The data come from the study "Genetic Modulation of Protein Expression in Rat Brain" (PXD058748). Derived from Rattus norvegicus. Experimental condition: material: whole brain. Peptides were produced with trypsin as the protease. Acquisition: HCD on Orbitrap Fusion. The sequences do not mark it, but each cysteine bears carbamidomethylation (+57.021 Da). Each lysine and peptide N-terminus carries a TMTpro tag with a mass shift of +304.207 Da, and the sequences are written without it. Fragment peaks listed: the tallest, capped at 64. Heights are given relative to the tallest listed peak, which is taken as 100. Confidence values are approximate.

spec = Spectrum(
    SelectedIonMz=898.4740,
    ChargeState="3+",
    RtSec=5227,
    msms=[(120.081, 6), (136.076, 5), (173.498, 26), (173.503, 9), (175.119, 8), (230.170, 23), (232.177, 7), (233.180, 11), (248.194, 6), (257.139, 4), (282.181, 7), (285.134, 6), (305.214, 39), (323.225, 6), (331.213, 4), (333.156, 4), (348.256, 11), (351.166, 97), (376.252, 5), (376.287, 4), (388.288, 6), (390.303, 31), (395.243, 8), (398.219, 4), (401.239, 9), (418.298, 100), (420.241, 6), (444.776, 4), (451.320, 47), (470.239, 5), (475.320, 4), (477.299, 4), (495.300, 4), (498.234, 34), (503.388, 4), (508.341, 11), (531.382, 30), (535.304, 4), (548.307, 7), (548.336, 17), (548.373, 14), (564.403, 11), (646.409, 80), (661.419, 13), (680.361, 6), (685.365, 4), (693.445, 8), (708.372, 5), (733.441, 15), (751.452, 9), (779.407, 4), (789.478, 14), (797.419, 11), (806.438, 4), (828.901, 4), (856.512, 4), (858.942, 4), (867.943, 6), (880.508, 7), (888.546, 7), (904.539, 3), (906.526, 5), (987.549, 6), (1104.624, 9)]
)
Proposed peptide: ATAIQVTDISGGCGAMYEIK, probability 99%
PTMs: only the fixed ones
Formula: C104[13C]14H195N25[15N]4O37S2
Theoretical neutral mass: 2692.4061 Da
Share of listed intensity explained: 23%
Backbone bonds with an ion: 12 of 19
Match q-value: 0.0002
Protein match: BolA family member 3 (Bola3, A0ABK0LLV6)
Species: Rattus norvegicus
Observed mass: 2692.400 Da
Order not shown by the fragments: T7-D8, I9-A15
Peak assignments: 451.320 (y1), 305.214 (tag ion), 548.336 (b3), 789.478 (b5), 661.419 (b4), 564.403 (y2), 348.256 (a1), 1104.624 (b8), 693.445 (y3), 888.546 (b6), 987.549 (y5), 420.241 (y4-NH3^2), 136.076 (Y immonium), 376.252 (b1), 856.512 (y4), 477.299 (b2)